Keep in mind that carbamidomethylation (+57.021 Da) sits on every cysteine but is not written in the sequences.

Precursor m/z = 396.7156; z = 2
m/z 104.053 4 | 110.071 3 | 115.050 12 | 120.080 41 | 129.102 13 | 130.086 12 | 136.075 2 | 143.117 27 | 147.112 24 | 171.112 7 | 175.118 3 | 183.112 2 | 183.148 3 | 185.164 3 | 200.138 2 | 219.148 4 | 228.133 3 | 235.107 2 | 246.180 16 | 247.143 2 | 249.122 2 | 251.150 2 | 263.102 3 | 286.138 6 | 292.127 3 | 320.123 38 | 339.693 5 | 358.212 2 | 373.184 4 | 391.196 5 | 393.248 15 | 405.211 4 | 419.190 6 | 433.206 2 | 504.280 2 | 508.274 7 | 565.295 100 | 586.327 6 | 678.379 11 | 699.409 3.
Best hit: GGLGDFVK
Confidence: 99%
Modified residues: none | Chemical formula: C36H57N9O11 | Calculated mass: 791.4178 Da | Bond coverage: 6 of 7 | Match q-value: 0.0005 | Protein match: Lysosomal alpha-glucosidase-like (LOC116308764, A0A6P8J4W8) | Location: 382-389 | Measured neutral mass: 791.417 Da | Peptide ends: one end was not made by the enzyme | Stretches of unproven order: none
Annotated peaks:
m/z 104.053 4 [unassigned] | 110.071 3 [unassigned] | 115.050 12 [b(2)] | 120.080 41 [immonium F] | 129.102 13 [y(1)-H2O] | 130.086 12 [y(1)-NH3] | 136.075 2 [unassigned] | 143.117 27 [internal GL-CO] | 147.112 24 [y(1)] | 171.112 7 [internal GL] | 175.118 3 [unassigned] | 183.112 2 [unassigned] | 183.148 3 [unassigned] | 185.164 3 [unassigned] | 200.138 2 [a(3)] | 219.148 4 [internal FV-CO] | 228.133 3 [b(3)] | 235.107 2 [internal DF-CO] | 246.180 16 [y(2)] | 247.143 2 [internal FV] | 249.122 2 [unassigned] | 251.150 2 [unassigned] | 263.102 3 [internal DF] | 286.138 6 [internal LGD] | 292.127 3 [unassigned] | 320.123 38 [internal GDF] | 339.693 5 [y(6)++] | 358.212 2 [unassigned] | 373.184 4 [unassigned] | 391.196 5 [unassigned] | 393.248 15 [y(3)] | 405.211 4 [unassigned] | 419.190 6 [internal GDFV] | 433.206 2 [internal LGDF] | 504.280 2 [unassigned] | 508.274 7 [y(4)] | 565.295 100 [y(5)] | 586.327 6 [unassigned] | 678.379 11 [y(6)] | 699.409 3 [unassigned].

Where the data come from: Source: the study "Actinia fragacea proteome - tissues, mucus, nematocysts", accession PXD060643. Taxonomy: Actinia fragacea. Recorded for this sample: extract: SDT buffer protein extract, trypsin digest. Enzyme: trypsin. Spectra from Q Exactive HF, fragmentation method HCD.